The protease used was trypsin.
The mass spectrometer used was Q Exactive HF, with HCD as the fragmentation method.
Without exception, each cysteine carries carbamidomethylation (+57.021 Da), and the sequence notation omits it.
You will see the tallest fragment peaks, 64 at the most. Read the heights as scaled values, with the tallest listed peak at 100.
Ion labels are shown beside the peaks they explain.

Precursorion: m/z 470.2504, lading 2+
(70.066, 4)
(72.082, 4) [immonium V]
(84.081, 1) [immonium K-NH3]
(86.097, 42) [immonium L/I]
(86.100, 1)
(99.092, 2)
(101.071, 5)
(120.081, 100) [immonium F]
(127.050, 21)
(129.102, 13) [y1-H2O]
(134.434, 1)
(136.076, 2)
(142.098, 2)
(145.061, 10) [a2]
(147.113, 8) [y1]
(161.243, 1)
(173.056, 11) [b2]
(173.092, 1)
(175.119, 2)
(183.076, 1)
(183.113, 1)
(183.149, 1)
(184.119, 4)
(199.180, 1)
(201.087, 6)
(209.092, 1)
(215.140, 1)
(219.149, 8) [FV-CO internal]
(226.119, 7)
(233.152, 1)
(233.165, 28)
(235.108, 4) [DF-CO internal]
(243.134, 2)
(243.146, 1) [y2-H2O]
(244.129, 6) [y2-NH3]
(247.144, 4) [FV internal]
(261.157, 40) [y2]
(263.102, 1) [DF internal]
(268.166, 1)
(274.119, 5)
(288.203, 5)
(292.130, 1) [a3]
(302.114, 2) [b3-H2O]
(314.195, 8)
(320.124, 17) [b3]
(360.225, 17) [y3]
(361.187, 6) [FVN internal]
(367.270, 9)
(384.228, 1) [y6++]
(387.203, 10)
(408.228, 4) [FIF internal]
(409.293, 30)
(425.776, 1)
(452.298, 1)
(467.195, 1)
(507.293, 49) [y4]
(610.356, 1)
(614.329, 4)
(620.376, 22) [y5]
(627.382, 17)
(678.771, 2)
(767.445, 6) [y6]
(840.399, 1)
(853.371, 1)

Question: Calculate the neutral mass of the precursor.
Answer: With 1.00728 as the proton mass, (m/z − 1.00728) × 2 = 938.486 Da.

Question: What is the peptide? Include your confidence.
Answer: GDFIFVNK - confident

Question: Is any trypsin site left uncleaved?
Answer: Zero.

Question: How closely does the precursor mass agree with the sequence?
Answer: The error is +0.1 ppm, given a calculated m/z of 470.2504.

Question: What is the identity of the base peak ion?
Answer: The peak at m/z 120.081 belongs to immonium F, i.e. the immonium ion of phenylalanine.

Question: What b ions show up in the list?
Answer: b2 and b3.